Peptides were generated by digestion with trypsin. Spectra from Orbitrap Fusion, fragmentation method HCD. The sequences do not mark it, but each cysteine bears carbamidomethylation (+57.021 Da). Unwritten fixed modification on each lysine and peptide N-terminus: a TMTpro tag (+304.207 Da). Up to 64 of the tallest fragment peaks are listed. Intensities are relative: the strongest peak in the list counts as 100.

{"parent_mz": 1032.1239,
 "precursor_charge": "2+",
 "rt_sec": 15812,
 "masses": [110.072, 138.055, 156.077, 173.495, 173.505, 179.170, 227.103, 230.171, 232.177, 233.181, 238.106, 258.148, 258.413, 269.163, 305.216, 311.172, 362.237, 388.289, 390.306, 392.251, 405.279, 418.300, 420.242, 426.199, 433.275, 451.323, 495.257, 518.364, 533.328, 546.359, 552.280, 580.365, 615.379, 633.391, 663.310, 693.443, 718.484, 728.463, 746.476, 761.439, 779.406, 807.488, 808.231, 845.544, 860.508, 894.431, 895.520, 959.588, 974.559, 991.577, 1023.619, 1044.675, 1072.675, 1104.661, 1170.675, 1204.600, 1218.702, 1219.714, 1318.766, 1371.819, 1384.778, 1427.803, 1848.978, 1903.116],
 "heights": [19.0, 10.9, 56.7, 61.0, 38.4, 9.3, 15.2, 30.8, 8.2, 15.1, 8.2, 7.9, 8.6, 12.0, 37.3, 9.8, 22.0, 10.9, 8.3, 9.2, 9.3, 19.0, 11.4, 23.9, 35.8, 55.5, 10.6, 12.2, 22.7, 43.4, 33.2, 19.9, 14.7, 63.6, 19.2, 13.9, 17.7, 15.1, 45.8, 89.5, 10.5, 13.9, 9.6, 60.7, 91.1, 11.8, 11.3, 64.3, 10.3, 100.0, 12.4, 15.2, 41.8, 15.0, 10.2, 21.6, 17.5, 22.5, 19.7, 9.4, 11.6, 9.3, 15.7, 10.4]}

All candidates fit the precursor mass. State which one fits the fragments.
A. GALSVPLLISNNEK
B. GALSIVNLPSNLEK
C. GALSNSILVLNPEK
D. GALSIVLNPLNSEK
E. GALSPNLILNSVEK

B, peptide GALSIVNLPSNLEK. Matches (b and y ions) = 6 for A, 15 for B, 6 for C, 11 for D and 6 for E.

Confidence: almost certain, 99%
Fragment matches:
y6 991.577
b7 959.588
b4 633.391
b6 845.544
y1 451.323
b5 746.476
b3 546.359
b8 1072.675
whole tag 305.216
b2 433.275
y8 iso1 1219.714
b1 362.237
y2 580.365
a5 718.484
y8 1218.702
a8 1044.675
b5-18 728.463
y7 1104.661
b4-18 615.379
y4 807.488
y3 693.443
prec-17(2+) 1023.619
a3 518.364
y6-17 974.559
a2 405.279